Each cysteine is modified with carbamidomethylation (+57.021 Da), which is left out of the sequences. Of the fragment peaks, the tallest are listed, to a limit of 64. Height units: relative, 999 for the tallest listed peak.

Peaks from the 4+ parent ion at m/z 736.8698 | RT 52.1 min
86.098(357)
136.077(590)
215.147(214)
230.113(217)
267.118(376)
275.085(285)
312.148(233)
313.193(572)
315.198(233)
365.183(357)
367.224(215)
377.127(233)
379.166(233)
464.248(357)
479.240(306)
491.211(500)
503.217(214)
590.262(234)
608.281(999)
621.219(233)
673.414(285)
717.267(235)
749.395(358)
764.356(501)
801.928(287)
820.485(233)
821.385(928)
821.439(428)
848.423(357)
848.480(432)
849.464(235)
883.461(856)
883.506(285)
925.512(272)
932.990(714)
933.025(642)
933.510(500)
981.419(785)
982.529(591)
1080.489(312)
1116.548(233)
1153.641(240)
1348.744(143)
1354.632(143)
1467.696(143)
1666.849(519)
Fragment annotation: 86.098 Imm-L/I, 275.085 int. CGG, 313.193 b3, 365.183 y3, 479.240 y4, 491.211 y9^2, 590.262 y5-H2O, 608.281 y5, 749.395 b7, 764.356 y7, 821.385 y8, 883.461 b16^2, 932.990 b17^2, 981.419 y9, 982.529 b18^2, 1080.489 y10, 1666.849 b15
First choice: AIQLAHDSIM(ox)LGRDEVVVCGGVENMSK [0.90]
Modified residues: oxidation on M10
Chemical formula: C122H206N36O42S3
Theoretical neutral mass: 2943.4252 Da
Error: +8.4 ppm
Bonds covered: 11 of 26
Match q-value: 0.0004

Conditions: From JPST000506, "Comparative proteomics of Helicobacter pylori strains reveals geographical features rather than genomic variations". Proteins were proteolysed with trypsin.